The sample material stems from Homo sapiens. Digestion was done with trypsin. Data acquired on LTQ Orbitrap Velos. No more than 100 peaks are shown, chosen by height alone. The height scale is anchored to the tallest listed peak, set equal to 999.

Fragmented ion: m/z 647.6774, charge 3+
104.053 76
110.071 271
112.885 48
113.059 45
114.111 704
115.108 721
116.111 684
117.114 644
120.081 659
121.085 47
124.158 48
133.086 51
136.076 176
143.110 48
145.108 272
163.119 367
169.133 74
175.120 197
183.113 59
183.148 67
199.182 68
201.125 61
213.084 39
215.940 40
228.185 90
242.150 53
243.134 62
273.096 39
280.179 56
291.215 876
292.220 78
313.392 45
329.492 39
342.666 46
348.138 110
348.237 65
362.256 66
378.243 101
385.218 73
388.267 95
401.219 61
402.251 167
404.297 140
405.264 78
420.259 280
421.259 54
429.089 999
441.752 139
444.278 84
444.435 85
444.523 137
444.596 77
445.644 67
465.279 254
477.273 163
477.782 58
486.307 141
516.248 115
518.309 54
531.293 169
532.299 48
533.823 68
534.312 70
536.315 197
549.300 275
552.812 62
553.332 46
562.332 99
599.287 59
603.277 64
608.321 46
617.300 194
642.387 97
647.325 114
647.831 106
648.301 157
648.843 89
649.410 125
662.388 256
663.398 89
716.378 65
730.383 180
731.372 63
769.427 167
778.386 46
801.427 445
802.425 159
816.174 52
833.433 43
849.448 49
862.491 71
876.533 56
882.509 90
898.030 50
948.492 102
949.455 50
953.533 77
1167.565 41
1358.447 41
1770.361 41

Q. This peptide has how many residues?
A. Number of residues: 15.

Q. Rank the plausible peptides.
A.
1. (+144.10)-QGADTLAFMSLLEEK(+144.10), probability 0.99

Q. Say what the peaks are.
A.
291.215,y1
115.108,reporter
114.111,reporter
116.111,reporter
120.081,Imm-F
117.114,reporter
801.427,b7
420.259,y2
549.300,y3
145.108,whole tag
662.388,y4
617.300,b5
730.383,b6
531.293,y3-H2O
402.251,y2-H2O
802.425,b7 iso1
516.248,b4
948.492,b8
292.220,y1 iso1
104.053,Imm-M
862.491,y6
401.219,b3
599.287,b5-H2O
421.259,y2 iso1
532.299,y3-H2O iso1
121.085,Imm-F iso1

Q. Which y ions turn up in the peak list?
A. y1, y2, y3, y4 and y6.

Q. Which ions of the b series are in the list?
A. b3, b4, b5, b6, b7 and b8.

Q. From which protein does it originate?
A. Metaxin-1 (MTX1, Q13505), residues 238 to 252.

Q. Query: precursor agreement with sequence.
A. We calculate m/z 647.6796, so the error is -3.3 ppm.